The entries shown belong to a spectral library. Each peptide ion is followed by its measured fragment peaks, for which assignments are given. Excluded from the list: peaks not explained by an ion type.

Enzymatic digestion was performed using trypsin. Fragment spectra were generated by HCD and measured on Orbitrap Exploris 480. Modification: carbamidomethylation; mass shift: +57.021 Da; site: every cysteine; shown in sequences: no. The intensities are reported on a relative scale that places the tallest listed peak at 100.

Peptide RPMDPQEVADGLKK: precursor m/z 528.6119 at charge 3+
129.102 83 y1-H2O
130.086 33 y1-NH3
147.113 50 y1
244.093 6 internal ADG
254.162 5 b2
275.208 12 y2
363.173 5 b6²⁺
385.202 9 b3
427.694 7 b7²⁺
445.313 16 y4
500.228 100 b4
560.340 14 y5
597.281 12 b5
631.377 46 y6
725.339 28 b6
730.445 24 y7
837.354 9 b7-NH3
841.478 5 y8-H2O
854.382 29 b7
859.488 21 y8
970.521 5 y9-NH3
Confidence: high

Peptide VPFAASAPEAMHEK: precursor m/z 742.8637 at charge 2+
110.071 23 H immonium
120.081 29 F immonium
129.102 9 y1-H2O
147.113 4 y1
169.133 36 a2
191.118 5 internal FA-CO
197.128 43 b2
217.134 44 internal PF-CO
219.113 9 internal FA
245.129 39 internal PF
258.145 6 y2-H2O
267.109 8 internal HE
276.156 7 y2
290.150 4 internal FAA
316.166 59 internal PFA
326.187 4 b3-H2O
344.197 18 b3
387.202 33 internal PFAA
387.238 10 a4
413.214 37 y3
415.234 20 b4
458.276 8 a5
474.234 8 internal PFAAS
486.271 10 b5
544.255 12 y4
545.269 8 internal PFAASA
555.292 5 b6-H2O
566.239 9 internal PEAMH
615.292 18 y5
626.329 5 b7-H2O
684.324 4 y13-H2O²⁺
693.329 21 y13²⁺
695.280 12 internal PEAMHE
823.377 6 y7-H2O
841.386 100 y7
912.424 31 y8
999.456 63 y9
1052.483 5 y10-H2O
1070.493 56 y10
1123.519 5 y11-H2O
1141.530 66 y11
1288.598 43 y12
1385.648 5 y13
Confidence: high

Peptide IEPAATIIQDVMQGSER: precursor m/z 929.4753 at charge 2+
141.102 14 internal PA-CO
169.097 32 internal PA
175.119 15 y1
215.139 22 a2
240.135 41 internal PAA
243.134 20 b2
341.182 28 internal PAAT
369.177 4 internal EPAA
411.224 4 b4
448.216 13 y4
454.267 23 a5
482.262 6 b5
565.299 10 b6-H2O
567.352 9 internal PAATII
576.274 12 y5
583.309 7 b6
678.383 7 b7-H2O
696.393 5 b7
707.314 20 y6
799.405 9 y15-H2O²⁺
806.383 25 y7
808.409 13 y15²⁺
921.409 34 y8
1031.458 4 y9-H2O
1032.445 10 y9-NH3
1049.469 68 y9
1162.553 100 y10
1275.637 36 y11
1376.684 37 y12
1447.723 19 y13
1518.761 7 y14
1615.811 15 y15
Confidence: high